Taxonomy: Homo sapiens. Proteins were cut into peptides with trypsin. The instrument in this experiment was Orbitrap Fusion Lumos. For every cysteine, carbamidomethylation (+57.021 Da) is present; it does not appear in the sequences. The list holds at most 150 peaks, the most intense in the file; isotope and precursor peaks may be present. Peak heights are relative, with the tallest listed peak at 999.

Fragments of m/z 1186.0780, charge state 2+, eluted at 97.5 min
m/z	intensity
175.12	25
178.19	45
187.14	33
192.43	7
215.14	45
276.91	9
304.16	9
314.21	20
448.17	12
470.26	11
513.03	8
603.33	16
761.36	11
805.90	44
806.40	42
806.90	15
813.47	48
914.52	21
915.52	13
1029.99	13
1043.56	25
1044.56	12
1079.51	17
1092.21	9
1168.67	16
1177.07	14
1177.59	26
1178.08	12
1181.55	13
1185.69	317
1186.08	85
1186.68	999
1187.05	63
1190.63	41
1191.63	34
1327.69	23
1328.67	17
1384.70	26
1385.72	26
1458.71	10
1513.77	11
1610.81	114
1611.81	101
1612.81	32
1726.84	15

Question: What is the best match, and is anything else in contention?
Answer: TLVSSSADPEGHFETPIWIER (secure)

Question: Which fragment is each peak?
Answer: 1610.81: y13, 1611.81: y13 13C, 1186.08: p^2, 813.47: y6, 215.14: b2, 805.90: y13^2, 806.40: y13^2 13C, 1190.63: y9, 1191.63: y9 13C, 187.14: a2, 1612.81: y13 13C2, 1384.70: y11, 1177.59: p-17^2, 175.12: y1, 1043.56: y8, 1327.69: y10, 914.52: y7, 314.21: b3, 603.33: y4, 1177.07: p-18^2, 915.52: y7 13C, 1181.55: b12, 1044.56: y8 13C, 1513.77: y12, 470.26: b5-18, 761.36: b8, 304.16: y2